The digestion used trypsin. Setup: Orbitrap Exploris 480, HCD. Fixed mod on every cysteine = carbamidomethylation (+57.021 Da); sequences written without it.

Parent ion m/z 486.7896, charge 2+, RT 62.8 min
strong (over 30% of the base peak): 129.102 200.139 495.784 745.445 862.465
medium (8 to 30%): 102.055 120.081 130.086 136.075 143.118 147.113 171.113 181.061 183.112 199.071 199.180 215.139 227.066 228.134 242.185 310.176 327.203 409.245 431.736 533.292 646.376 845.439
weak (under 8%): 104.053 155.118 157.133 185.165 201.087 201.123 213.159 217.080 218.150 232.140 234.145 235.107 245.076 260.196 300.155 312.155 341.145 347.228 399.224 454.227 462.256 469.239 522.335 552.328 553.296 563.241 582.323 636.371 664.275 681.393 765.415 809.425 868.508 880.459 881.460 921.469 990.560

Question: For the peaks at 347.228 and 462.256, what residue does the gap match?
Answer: The distance between the peaks is 115.028, which fits the residue mass of aspartate (D), 115.027.

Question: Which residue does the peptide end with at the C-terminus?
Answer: Lysine (K)

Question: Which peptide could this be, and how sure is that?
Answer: NIVIADLSK, probability 99%

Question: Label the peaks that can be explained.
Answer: 129.102 y1-H2O+ | 130.086 y1-NH3+ | 147.113 y1+ | 200.139 a2+ | 228.134 b2+ | 234.145 y2+ | 300.155 int IAD | 310.176 b3-NH3+ | 327.203 b3+ | 347.228 y3+ | 399.224 int VIAD | 462.256 y4+ | 533.292 y5+ | 646.376 y6+ | 745.445 y7+
Probably mixed in: EDIIKPENLVYK, 3+, precursor 487.60. Ions: 245.076 b2+ | 409.245 y3+ | 636.371 y5+ | 765.415 y6+ | 862.465 y7+ | 990.560 y8+